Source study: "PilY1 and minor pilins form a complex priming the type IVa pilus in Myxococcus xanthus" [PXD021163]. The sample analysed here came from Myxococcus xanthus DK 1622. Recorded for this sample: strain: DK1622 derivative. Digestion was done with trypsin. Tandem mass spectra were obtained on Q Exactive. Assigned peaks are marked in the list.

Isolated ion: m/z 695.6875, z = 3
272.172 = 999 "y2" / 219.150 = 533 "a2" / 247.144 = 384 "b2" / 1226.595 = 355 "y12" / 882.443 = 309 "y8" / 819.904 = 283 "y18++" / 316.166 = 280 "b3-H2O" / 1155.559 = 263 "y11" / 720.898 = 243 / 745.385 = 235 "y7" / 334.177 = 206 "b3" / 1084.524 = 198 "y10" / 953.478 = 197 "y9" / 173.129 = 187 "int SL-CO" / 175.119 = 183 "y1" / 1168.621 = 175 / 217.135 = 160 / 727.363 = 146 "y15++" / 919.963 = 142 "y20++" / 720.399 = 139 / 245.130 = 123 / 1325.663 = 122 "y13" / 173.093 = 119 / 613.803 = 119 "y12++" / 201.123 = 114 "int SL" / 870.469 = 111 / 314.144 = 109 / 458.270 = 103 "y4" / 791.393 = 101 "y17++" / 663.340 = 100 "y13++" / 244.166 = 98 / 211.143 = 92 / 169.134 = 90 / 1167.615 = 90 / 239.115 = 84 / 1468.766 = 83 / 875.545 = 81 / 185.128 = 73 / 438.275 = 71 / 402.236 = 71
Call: VFSLGGAGAVAAMAHGTESVPR
Estimated probability: 99%
Mods: none
Formula: C90H145N27O28S
Monoisotopic mass: 2084.0473 Da
Precursor error: -3.2 ppm
Explained intensity: 73%
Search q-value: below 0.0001
Protein match: Histidinol dehydrogenase (hisD, Q1D4L9)
Precursor neutral mass: 2084.041 Da